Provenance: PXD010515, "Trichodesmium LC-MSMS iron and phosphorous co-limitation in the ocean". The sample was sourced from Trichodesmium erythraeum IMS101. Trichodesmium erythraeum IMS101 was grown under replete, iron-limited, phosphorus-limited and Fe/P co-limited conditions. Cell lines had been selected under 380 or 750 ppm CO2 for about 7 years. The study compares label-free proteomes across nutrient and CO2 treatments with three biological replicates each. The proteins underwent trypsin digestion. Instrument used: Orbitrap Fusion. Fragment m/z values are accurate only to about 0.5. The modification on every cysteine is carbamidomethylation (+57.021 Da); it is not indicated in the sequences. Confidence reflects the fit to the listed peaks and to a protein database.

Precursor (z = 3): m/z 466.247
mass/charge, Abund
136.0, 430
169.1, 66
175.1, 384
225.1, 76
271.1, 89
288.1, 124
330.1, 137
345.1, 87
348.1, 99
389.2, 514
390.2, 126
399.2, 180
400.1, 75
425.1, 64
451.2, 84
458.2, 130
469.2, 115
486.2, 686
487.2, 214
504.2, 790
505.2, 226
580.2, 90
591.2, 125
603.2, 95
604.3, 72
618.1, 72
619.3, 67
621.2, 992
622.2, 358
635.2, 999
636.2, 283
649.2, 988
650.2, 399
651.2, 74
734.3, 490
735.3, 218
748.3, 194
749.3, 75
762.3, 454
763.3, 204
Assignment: RLESYLMDTIR
Match confidence: confident, 99%
Next best: -
Formula: C60H101N17O19S | Neutral mass: 1395.719 Da | Order not fixed by the main ion series: L2-E3
Labelled peaks: 136.0: immonium Y; 175.1: y1; 271.1: y2-NH3; 288.1: y2; 389.2: y3; 390.2: y3 isotope; 399.2: b3; 458.2: a4; 469.2: b4-NH3; 486.2: b4; 504.2: y4; 505.2: y4 isotope; 603.2: b10-NH3++ or b10-H2O++; 618.1: y5-NH3; 621.2: y10++; 635.2: y5; 636.2: y5 isotope; 649.2: b5; 650.2: b5 isotope; 748.3: y6; 749.3: y6 isotope; 762.3: b6; 763.3: b6 isotope